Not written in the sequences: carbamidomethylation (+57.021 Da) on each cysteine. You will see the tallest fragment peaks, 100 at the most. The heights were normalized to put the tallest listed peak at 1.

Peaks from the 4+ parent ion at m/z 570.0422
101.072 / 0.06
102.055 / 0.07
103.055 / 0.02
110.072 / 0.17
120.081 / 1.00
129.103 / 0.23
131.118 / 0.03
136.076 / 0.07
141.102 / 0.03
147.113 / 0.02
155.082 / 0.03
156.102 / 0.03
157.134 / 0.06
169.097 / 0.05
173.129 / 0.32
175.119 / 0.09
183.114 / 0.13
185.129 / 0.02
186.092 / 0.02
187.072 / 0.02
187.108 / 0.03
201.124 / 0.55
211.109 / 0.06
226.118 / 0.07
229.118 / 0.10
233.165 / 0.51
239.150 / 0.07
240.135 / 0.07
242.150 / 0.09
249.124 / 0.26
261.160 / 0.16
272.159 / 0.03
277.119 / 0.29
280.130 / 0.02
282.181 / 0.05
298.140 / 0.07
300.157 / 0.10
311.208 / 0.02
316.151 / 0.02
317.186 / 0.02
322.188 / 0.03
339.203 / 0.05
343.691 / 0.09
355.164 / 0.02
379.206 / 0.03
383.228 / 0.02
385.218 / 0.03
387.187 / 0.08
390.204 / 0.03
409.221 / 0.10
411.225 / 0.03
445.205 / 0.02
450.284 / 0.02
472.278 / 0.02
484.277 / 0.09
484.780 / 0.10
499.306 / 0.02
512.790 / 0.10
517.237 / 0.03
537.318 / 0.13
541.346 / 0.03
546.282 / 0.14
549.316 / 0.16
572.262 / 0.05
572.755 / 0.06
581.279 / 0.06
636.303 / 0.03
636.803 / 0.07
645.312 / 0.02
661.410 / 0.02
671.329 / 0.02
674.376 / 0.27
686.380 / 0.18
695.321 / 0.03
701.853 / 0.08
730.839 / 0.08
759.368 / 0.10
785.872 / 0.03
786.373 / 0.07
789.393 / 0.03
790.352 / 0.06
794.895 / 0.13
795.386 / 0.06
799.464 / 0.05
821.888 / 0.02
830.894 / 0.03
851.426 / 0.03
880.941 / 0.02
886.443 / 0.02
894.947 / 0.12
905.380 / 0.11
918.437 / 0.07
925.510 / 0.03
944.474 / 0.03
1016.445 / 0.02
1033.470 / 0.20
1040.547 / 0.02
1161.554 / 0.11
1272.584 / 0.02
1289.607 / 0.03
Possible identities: {"IFEVSLADLQKDEDHSFRK": "99%"}
Modified residues: none; Formula: C101H157N27O33; Intensity explained: 71%; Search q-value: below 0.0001; Protein match: Small ribosomal subunit protein eS1 (rps1, Q871N9); Protein positions: 65-83; Observed mass: 2276.140 Da; Order taken from the database: I1-F2, F17-R18
Fragment assignments:
imm. Q: 101.072
imm. E: 102.055
imm. H: 110.072
imm. F: 120.081
y1-H2O: 129.103
y1: 147.113
int LA-CO: 157.134
int VS-H2O: 169.097
int SL-CO: 173.129
int SL-H2O: 183.114
int LA: 185.129
int AD: 187.072
int VS: 187.108
int SL: 201.124
int EV-H2O: 211.109
int EV: 229.118
a2: 233.165
int LQ: 242.150
int FE-CO: 249.124
b2: 261.160
int SLA: 272.159
int FE: 277.119
int EVS-H2O: 298.140
int LAD: 300.157
int EVS: 316.151
int SLAD: 387.187
b3: 390.204
y3: 450.284
y8++: 517.237
y4: 537.318
y9++: 581.279
y10-H2O++: 636.303
y10-NH3++: 636.803
y10++: 645.312
y5: 674.376
y11++: 701.853
y12++: 759.368
y13-H2O++: 785.872
y13-NH3++: 786.373
y6: 789.393
y13++: 794.895
y14++: 851.426
y15-NH3++: 886.443
y15++: 894.947
y7: 918.437
y16++: 944.474
y8-NH3: 1016.445
y8: 1033.470
y9: 1161.554
y10-NH3: 1272.584
y10: 1289.607

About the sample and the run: Sample source (organism): Neurospora crassa. Cleavage enzyme: trypsin. Analysis was carried out on Q Exactive.